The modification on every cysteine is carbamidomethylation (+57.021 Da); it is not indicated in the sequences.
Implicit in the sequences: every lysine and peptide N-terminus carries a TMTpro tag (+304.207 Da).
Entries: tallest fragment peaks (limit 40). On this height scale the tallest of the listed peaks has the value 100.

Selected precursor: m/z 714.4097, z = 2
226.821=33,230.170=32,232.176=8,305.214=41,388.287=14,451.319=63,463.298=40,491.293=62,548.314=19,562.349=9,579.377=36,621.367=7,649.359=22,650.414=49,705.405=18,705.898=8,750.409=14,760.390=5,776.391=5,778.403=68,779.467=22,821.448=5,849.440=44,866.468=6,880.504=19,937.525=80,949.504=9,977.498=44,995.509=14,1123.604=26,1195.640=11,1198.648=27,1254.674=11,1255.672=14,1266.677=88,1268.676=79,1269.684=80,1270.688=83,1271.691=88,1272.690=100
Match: WGTEAQK - firm, 99%
Calculated mass: 1426.8066 Da
Precursor error: -1.2 ppm
Matched intensity: 47%
Bond coverage: 6 of 6
Protein's organism: Bdellovibrio bacteriovorus
Measured neutral mass: 1426.805 Da
Order taken from the database: none
Interpreted peaks: 451.319 is y1, 579.377 is y2, 650.414 is y3, 880.504 is y5, 937.525 is y6, 491.293 is b1, 548.314 is b2, 649.359 is b3, 778.403 is b4, 849.440 is b5, 977.498 is b6, 562.349 is y2-NH3, 760.390 is b4-H2O, 463.298 is a1, 621.367 is a3, 750.409 is a4, 821.448 is a5, 949.504 is a6, 705.405 is precursor-H2O 2+, 705.898 is precursor-NH3 2+, 305.214 is whole tag

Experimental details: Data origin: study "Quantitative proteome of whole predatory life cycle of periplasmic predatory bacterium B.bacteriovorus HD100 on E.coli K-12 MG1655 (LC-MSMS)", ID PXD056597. The sample analysed here came from Bdellovibrio bacteriovorus HD100. Experimental condition: strain: HD100 and K-12 MG1655; material: cell pellet; genotype: wild type; medium: Ca/HEPES buffer. Digestion was done with trypsin. Instrument: Orbitrap Fusion Lumos.